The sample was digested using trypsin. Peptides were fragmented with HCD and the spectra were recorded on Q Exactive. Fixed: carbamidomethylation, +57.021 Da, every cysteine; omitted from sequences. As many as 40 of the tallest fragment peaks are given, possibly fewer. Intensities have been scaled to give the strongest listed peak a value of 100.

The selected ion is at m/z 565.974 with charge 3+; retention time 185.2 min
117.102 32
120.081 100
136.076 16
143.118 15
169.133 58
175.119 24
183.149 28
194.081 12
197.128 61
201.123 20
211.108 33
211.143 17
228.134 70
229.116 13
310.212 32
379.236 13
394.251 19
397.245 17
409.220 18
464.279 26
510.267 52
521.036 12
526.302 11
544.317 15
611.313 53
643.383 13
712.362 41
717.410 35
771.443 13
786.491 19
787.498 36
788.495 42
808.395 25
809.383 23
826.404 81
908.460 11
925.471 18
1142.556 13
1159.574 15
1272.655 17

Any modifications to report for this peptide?
Nope.

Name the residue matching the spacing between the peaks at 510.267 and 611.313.
Difference 101.046, in line with threonine (T) (residue mass 101.048).

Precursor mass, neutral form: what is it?
Evaluating 3 × (m/z − 1.00728) gives 1694.900 Da.

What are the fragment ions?
y1 (175.119), y3 (409.220), y4 (510.267), y5 (611.313), y6 (712.362), y7 (826.404), y8 (925.471), y10 (1159.574), y11 (1272.655), b2 (228.134), b7 (771.443), y7-H2O (808.395), y7-NH3 (809.383), y10-NH3 (1142.556), b2-NH3 (211.108), internal-PV-CO (169.133), internal-PV (197.128), internal-LS (201.123), internal-PVL (310.212), internal-PVLS (397.245), internal-PVLSFV (643.383), immonium F (120.081)

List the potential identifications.
1. VQPVLSFVNTTTSFR (confidence 99%)

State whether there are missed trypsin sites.
None.

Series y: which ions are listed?
y1, y3, y4, y5, y6, y7, y8, y10 and y11.

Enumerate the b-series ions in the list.
b2 and b7.

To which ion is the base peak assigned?
For m/z 120.081, the assignment is immonium F: the immonium ion of phenylalanine.